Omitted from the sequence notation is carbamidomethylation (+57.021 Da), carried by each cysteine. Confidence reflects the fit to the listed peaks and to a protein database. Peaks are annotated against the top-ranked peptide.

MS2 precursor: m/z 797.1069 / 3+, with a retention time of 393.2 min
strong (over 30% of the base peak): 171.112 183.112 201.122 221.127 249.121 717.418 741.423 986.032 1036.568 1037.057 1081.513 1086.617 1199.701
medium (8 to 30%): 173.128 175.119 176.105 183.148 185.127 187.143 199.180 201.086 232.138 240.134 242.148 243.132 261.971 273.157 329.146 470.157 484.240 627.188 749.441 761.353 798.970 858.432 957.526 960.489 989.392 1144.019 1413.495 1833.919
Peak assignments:
| m/z | ion |
|---|---|
| 717.418 | y7+ |
| 1086.617 | y11+ |
| 1199.701 | y12+ +I |
| 749.441 | y15++ +GQI |
| 798.970 | y16++ +V |
| 957.526 | y19++ +STE |
| 986.032 | y20++ +G |
| 1036.568 | y21++ +T |
| 171.112 | b2+ +VA |
Best candidate: VAFTGSTEVGQIIAQAVGASNLKK
Probability correct: 90%
Molecular formula: C105H177N29O34
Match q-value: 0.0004
Protein match: Aldehyde dehydrogenase domain-containing protein (TRIADDRAFT_37388, B3RSM9)
Protein positions: 235-258
Measured neutral mass: 2388.299 Da

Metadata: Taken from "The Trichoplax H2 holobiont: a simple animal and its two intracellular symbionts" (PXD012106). The biological material was derived from Trichoplax sp. H2. Peptides were generated by digestion with trypsin. Measured on Q Exactive (HCD).